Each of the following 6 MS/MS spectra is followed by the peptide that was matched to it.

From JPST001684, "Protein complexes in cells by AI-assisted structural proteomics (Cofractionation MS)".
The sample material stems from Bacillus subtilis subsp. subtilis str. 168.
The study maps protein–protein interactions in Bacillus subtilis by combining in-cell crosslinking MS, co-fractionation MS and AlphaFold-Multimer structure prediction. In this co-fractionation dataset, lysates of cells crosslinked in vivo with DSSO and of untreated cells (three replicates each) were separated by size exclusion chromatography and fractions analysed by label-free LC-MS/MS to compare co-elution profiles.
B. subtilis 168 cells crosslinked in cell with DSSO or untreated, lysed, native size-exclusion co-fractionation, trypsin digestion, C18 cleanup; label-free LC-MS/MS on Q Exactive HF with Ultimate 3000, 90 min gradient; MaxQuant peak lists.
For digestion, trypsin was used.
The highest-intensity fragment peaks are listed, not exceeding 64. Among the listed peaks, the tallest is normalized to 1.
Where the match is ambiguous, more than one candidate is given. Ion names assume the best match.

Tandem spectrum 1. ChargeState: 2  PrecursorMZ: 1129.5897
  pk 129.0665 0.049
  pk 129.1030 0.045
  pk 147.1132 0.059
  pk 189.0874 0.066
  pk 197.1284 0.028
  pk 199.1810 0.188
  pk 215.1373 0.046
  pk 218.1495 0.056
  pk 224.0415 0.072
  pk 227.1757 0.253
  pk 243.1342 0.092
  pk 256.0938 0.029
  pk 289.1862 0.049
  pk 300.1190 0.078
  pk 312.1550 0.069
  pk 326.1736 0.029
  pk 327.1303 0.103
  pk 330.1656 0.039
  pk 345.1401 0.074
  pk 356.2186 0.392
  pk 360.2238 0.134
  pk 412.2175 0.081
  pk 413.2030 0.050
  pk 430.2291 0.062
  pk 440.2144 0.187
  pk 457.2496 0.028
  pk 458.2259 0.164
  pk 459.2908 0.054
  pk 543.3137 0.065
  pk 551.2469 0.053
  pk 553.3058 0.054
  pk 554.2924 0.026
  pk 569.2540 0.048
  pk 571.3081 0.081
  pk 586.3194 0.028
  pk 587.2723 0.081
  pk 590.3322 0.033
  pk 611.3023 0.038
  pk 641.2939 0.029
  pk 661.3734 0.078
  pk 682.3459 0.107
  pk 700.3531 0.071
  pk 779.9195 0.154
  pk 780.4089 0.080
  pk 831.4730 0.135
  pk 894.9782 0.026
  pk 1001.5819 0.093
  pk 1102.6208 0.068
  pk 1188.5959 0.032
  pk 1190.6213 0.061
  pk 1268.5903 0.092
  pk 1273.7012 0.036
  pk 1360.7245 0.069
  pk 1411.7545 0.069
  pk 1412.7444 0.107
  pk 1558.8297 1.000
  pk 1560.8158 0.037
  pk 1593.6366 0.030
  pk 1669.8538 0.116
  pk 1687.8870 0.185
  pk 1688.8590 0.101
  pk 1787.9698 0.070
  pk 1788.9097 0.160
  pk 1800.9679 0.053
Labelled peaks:
y_1 +K	147.1132
y_2 +A	218.1495
y_3 +A	289.1862
y_4 +A	360.2238
y_5 +V	459.2908
y_6 +M	590.3322
y_7 +A	661.3734
y_9 +GL	831.4730
y_11 +GI	1001.5819
y_12 +T	1102.6208
y_14 +GN	1273.7012
y_15 +S	1360.7245
y_17 +PT	1558.8297
y_17 2+	779.9195
y_18 +E	1687.8870
y_19 +I	1800.9679
b_2 +AG	129.0665
b_4 +DT	345.1401
b_5 +I	458.2259
b_6 +I	571.3081
b_7 +E	700.3531
y_1-H2O	129.1030
y_12-NH3 2+	543.3137
y_18-H2O	1669.8538
b_4-H2O	327.1303
b_5-H2O	440.2144
b_6-H2O	553.3058
b_7-H2O	682.3459
a_5	430.2291
int TS	189.0874
int TI-H2O	197.1284
int II-CO	199.1810
int TI	215.1373
int II	227.1757
int IE	243.1342
int DTI-H2O	312.1550
int DTI	330.1656
int IIE	356.2186
Possible identities:
1) AGDTIIEPTSGNTGIGLAMVAAAK (prob. 0.99)
Modified residues: none
Formula: C96H164N26O34S
Monoisotopic mass: 2257.1624 Da
Cleavages seen: 17 of 23
Taxon: Bacillus subtilis
Measured neutral mass: 2257.165 Da

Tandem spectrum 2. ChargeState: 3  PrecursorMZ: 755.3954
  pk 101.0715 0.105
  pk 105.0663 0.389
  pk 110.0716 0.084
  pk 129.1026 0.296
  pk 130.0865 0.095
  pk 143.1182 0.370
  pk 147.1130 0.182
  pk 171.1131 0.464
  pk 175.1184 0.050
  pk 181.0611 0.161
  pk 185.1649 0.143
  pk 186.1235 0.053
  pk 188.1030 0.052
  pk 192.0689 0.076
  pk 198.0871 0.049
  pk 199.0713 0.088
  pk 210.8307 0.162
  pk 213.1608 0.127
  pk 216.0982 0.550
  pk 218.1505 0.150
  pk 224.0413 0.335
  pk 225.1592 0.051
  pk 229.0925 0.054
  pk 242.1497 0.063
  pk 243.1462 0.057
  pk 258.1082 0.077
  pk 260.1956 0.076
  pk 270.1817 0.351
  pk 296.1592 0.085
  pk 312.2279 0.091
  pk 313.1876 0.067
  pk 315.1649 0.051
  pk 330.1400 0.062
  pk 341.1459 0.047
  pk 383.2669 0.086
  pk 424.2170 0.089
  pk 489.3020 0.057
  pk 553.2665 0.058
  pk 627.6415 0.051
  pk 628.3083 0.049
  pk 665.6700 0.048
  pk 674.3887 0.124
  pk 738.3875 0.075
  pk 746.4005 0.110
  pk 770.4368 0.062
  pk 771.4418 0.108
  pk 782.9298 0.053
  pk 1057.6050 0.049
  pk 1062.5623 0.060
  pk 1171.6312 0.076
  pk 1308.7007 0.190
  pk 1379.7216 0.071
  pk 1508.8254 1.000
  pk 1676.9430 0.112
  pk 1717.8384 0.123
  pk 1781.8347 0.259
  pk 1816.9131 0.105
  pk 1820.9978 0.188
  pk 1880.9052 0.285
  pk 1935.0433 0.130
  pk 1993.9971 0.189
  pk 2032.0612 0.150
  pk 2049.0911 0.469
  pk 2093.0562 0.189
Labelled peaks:
y_1 +K	147.1130
y_2 +L	260.1956
y_4 +TQ	489.3020
y_6 +NA	674.3887
y_10	1057.6050
y_11 +N	1171.6312
y_12 +H	1308.7007
y_13 +A	1379.7216
y_16 +LAL	1676.9430
y_18 +GS	1820.9978
y_19 +N	1935.0433
y_20 +N	2049.0911
b_2 +SQ	216.0982
b_3 +N	330.1400
y_1-H2O	129.1026
y_1-NH3	130.0865
y_20-NH3	2032.0612
b_2-H2O	198.0871
b_2-NH3	199.0713
a_2	188.1030
imm(Q)	101.0715
imm(H)	110.0716
Possible identities:
1) SQNNGSLALAHNGNLVNATQLK (prob. 0.99)
Modified residues: none
Formula: C94H158N32O33
Monoisotopic mass: 2263.1669 Da
Cleavages seen: 12 of 21
Taxon: Bacillus subtilis
Measured neutral mass: 2263.164 Da

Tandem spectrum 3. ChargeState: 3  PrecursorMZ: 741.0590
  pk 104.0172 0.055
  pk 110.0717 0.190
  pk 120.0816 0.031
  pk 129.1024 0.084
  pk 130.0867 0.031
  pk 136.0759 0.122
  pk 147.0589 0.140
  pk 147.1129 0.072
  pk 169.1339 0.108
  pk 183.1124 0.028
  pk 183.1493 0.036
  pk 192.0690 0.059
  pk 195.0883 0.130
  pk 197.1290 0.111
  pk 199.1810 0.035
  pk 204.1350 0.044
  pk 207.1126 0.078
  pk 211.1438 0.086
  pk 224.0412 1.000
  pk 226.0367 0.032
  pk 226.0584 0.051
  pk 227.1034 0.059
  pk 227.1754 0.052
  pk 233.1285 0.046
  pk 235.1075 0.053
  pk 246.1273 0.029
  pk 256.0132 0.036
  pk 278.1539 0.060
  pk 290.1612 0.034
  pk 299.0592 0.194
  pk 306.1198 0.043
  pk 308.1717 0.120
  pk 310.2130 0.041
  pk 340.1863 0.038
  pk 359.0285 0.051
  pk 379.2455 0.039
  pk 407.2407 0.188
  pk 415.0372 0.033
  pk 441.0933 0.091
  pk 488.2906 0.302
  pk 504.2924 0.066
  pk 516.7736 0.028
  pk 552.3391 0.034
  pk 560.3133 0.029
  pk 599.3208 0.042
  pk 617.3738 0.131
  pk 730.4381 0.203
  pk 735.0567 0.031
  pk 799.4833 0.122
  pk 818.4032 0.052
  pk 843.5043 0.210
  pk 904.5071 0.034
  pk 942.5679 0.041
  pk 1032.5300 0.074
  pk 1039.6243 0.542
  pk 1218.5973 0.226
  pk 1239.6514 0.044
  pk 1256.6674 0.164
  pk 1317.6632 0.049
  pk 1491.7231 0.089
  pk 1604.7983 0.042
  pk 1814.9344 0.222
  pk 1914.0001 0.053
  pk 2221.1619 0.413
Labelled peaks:
y_1 +K	147.1129
y_2 +G	204.1350
y_5 +REA	560.3133
y_7 +EE	818.4032
y_9 +TL	1032.5300
y_9 2+	516.7736
y_11 +GE	1218.5973
y_12 +V	1317.6632
y_13 +C[+71.0371]	1491.7231
y_14 +I	1604.7983
y_16 +PI	1814.9344
y_17 +V	1914.0001
b_2 +HG	195.0883
b_3 +I	308.1717
b_4 +V	407.2407
b_5 +P	504.2924
b_6 +I	617.3738
b_8 +IC[+71.0371]	904.5071
y_1-H2O	129.1024
y_1-NH3	130.0867
b_3-H2O	290.1612
a_4	379.2455
parent-H2O 3+	735.0567
parent	2221.1619
int IVP	310.2130
imm(H)	110.0717
Possible identities:
1) HGIVPIIC[+71.0371]VGETLEEREAGK (prob. 0.90)
Taxon: Bacillus subtilis
Measured neutral mass: 2220.155 Da

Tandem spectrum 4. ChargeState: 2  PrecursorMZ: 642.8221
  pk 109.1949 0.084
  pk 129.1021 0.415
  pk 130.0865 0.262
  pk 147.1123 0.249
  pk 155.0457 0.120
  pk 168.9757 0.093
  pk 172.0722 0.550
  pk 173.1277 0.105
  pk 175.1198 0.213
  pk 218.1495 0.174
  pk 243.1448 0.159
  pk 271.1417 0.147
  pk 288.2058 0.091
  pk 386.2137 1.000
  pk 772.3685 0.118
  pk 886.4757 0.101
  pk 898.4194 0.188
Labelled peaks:
y_1 +K	147.1123
y_2 +A	218.1495
y_7	772.3685
b_2 +GN	172.0722
b_3 +V	271.1417
y_1-H2O	129.1021
y_1-NH3	130.0865
b_2-NH3	155.0457
a_3	243.1448
Possible identities:
1) GNVEIHTNAMAK (prob. 0.90)
Modified residues: none
Formula: C53H89N17O18S
Monoisotopic mass: 1283.6292 Da
Cleavages seen: 5 of 11
Taxon: Bacillus subtilis
Measured neutral mass: 1283.630 Da

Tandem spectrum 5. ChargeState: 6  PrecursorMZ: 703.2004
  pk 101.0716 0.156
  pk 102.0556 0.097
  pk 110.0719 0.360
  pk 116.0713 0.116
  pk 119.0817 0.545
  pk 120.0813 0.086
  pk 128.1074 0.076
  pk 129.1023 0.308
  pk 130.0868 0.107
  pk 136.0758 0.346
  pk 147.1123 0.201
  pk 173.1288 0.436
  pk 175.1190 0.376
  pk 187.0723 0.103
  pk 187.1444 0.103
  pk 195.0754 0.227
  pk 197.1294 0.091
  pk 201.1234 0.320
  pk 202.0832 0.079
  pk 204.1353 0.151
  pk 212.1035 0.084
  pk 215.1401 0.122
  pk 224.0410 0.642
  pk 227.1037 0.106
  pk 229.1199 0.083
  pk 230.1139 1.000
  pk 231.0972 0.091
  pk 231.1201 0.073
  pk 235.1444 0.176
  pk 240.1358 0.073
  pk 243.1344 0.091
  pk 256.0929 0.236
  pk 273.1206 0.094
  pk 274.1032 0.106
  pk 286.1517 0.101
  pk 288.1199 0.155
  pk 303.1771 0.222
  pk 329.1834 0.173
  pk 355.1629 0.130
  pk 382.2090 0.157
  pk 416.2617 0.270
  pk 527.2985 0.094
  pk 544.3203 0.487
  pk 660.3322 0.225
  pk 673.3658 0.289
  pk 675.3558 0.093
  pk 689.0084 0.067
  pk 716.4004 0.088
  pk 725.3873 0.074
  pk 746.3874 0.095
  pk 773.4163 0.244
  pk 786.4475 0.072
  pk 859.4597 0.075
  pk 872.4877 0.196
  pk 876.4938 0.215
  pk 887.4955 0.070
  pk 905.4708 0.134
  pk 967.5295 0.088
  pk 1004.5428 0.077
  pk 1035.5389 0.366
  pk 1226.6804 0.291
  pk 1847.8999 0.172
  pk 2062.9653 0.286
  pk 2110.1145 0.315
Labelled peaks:
y_1 +R	175.1190
y_2 +Q	303.1771
y_3 +I	416.2617
y_4 +Q	544.3203
y_5 +E	673.3658
y_6 +L	786.4475
y_7 +T	887.4955
y_10 +PEI	1226.6804
b_2 +TQ	230.1139
b_3 +V	329.1834
b_24 3+	905.4708
y_2-NH3	286.1517
y_4-NH3	527.2985
b_2-H2O	212.1035
imm(Q)	101.0716
imm(E)	102.0556
imm(H)	110.0719
imm(Y)	136.0758
b_2 13C	231.1201
Possible identities:
1) TQVTVEYDENNKPVRIDAIVISTQHHPEITLEQIQR (prob. 0.90)
Modified residues: none
Formula: C183H297N53O61
Monoisotopic mass: 4213.1767 Da
Cleavages seen: 11 of 35
Taxon: Bacillus subtilis
Measured neutral mass: 4213.159 Da

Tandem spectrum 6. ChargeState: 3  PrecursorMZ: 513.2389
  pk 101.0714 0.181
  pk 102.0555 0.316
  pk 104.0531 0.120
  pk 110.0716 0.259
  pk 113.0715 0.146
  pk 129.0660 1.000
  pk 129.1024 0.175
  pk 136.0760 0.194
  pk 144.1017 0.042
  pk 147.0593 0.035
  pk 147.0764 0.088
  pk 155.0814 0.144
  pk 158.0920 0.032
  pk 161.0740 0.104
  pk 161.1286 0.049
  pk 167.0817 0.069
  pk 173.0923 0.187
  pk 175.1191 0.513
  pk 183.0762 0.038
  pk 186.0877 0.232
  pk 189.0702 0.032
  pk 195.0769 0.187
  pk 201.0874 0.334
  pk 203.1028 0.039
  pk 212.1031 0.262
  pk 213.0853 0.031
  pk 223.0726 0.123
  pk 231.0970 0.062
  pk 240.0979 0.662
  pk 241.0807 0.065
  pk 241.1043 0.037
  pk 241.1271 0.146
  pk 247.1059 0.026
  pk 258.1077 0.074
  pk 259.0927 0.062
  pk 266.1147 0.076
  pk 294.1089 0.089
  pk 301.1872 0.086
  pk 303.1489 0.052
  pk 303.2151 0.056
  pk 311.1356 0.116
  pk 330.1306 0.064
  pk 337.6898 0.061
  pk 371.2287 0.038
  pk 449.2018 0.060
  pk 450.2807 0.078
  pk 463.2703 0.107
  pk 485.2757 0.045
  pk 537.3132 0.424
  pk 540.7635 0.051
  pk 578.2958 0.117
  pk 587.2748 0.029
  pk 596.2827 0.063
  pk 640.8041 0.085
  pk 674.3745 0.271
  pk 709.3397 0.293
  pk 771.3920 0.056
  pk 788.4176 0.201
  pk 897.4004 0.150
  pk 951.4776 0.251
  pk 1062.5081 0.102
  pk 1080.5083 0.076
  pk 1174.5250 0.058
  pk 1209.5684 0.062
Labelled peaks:
y_1 +R	175.1191
y_2 +K	303.2151
y_3 +F	450.2807
y_4 +S	537.3132
y_5 +H	674.3745
y_5 2+	337.6898
y_6 +N	788.4176
y_7 +Y	951.4776
y_8 +E	1080.5083
y_8 2+	540.7635
y_9 +E	1209.5684
y_10 2+ +A	640.8041
b_2 +EQ	258.1077
y_1-NH3	158.0920
y_6-NH3	771.3920
y_8-H2O	1062.5081
y_9-H2O 2+	596.2827
b_2-H2O	240.0979
b_2-NH3	241.0807
b_3-H2O	311.1356
a_1	102.0555
int AE-CO	173.0923
int AE-H2O	183.0762
int AE	201.0874
int EE-CO	231.0970
int EE	259.0927
int AEE	330.1306
imm(Q)	101.0714
imm(H)	110.0716
imm(Y)	136.0760
Possible identities:
1) EQAEEYNHSFKR (prob. 0.99)
Modified residues: none
Formula: C66H96N20O23
Monoisotopic mass: 1536.6957 Da
Cleavages seen: 10 of 11
Taxon: Bacillus subtilis
Measured neutral mass: 1536.695 Da